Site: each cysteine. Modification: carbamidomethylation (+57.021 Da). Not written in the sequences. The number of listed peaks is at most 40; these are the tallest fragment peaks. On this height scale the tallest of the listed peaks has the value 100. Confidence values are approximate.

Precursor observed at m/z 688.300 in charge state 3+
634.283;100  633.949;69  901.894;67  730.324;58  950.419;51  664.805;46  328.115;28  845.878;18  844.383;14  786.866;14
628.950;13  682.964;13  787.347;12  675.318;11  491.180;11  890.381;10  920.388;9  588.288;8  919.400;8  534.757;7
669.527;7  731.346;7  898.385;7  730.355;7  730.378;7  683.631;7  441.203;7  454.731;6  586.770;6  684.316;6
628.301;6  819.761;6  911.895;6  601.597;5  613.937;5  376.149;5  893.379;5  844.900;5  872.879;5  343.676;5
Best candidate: YPDDIMNFCYRPGMGAR (fairly confident, 90%)
Formula: C89H131N25O26S3 | Calculated mass: 2061.8859 Da | Explained intensity: 70% | Backbone bonds with an ion: 7 of 16 | Precursor neutral mass: 2061.878 Da | Residues the ladder does not order: N7-R11, P12-R17
Annotation: y6+ at 588.288, y11++ at 664.805, y12++ at 730.324, y13++ at 786.866, y14++ at 844.383, y15++ at 901.894, y15+++ at 601.597, y16++ at 950.419, y16+++ at 633.949, b3+ at 376.149, b4+ at 491.180, y15-NH3++ at 893.379, PDD internal at 328.115, y16+++ M+1 at 634.283

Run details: The material is from Adineta vaga. Conditions of this sample: material: whole animal soluble protein extract. Proteins were proteolysed with trypsin. Acquisition instrument: timsTOF Pro.